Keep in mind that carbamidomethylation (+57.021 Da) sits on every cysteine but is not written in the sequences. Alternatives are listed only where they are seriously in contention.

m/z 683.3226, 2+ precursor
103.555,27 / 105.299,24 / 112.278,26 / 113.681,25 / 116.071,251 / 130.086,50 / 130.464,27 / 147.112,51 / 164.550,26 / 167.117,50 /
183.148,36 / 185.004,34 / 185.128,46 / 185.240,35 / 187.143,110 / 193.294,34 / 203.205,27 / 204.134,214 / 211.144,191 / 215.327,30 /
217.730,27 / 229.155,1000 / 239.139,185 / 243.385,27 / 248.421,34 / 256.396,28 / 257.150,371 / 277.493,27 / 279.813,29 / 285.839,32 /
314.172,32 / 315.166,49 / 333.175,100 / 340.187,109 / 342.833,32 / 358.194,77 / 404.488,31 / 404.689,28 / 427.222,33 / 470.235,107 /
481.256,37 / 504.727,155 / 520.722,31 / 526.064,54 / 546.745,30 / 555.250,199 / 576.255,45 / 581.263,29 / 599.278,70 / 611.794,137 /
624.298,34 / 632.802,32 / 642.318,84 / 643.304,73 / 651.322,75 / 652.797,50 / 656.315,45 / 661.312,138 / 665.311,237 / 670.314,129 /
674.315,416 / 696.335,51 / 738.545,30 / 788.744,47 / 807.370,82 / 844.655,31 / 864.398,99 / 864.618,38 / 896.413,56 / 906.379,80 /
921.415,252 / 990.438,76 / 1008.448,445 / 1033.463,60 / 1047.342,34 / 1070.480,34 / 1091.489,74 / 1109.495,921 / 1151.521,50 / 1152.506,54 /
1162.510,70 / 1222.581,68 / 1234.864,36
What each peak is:
y1 +K	147.112
y2 +G	204.134
y3 +E	333.175
y4 +H	470.235
y5 +E	599.278
y6 +A	670.314
y7 +H	807.370
y8 +G	864.398
y9 +G	921.415
y10 +S	1008.448
y10(2+)	504.727
y11 +T	1109.495
y11(2+)	555.250
y12 +L	1222.581
y12(2+)	611.794
b2 +[Acetyl]-TL	257.150
b3 +T	358.194
b7	696.335
b9 +AE	896.413
b10 +H	1033.463
b11 +E	1162.510
y1-NH3	130.086
y3-H2O	315.166
y5-H2O	581.263
y10-H2O	990.438
y11-H2O	1091.489
y11-NH3(2+)	546.745
b2-H2O	239.139
b3-H2O	340.187
b4-H2O	427.222
a1	116.071
a2	229.155
parent-H2O(2+)	674.315
Proposed peptide: [Acetyl]-TLTSGGHAEHEGK (0.99)
Modified residues: acetylation on the N-terminus | Formula: C56H88N18O22 | Calculated monoisotopic mass: 1364.6321 Da | Precursor mass error: -1.0 ppm | From protein: Cysteine-rich protein 1 (CRIP1, P50238) | Location: 37-49 | Species: Homo sapiens | Measured neutral mass: 1364.631 Da | Order not shown by the fragments: none

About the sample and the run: The biological source of the sample is Homo sapiens. Digested with trypsin. Fragmentation was carried out by HCD.